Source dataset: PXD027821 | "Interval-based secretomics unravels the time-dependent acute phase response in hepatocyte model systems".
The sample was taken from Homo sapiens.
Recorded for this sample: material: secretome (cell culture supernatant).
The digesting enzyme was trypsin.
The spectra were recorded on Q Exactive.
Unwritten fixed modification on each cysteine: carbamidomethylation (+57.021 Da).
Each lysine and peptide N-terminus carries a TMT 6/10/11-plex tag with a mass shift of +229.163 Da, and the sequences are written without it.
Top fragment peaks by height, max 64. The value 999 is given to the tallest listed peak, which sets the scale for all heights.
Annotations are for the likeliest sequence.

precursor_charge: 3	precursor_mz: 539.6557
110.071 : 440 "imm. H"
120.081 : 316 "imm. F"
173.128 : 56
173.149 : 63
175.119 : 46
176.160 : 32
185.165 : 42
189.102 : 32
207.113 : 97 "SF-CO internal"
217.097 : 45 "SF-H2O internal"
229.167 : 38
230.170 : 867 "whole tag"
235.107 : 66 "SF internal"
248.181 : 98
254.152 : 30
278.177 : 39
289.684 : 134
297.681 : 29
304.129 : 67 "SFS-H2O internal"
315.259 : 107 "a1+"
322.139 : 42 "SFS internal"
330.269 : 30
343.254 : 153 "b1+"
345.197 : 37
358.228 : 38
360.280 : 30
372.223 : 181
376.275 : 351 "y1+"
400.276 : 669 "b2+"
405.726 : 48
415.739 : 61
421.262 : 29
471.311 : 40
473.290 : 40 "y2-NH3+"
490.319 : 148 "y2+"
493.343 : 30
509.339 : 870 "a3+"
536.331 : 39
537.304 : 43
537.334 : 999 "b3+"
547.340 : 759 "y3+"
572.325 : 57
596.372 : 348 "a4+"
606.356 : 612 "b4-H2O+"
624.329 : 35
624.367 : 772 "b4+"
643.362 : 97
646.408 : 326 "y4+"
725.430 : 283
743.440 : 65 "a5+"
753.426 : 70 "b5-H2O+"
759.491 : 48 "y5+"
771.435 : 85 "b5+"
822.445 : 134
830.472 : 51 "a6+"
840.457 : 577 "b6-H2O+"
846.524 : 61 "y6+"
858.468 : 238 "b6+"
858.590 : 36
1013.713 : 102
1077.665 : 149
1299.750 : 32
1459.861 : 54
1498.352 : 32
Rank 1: LGHSFSLVGNK
Assignment confidence: 0.99
Modifications: only the fixed ones
Chemical formula: C68[13C]8H123N17[15N]2O19
Calculated mass: 1615.9452 Da
Matched intensity: 80%
Bond coverage: 10 of 10
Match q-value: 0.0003
Protein match: Host cell factor 1 (HCFC1, P51610)
Protein's organism: Homo sapiens
Observed mass: 1615.945 Da
Stretches of unproven order: none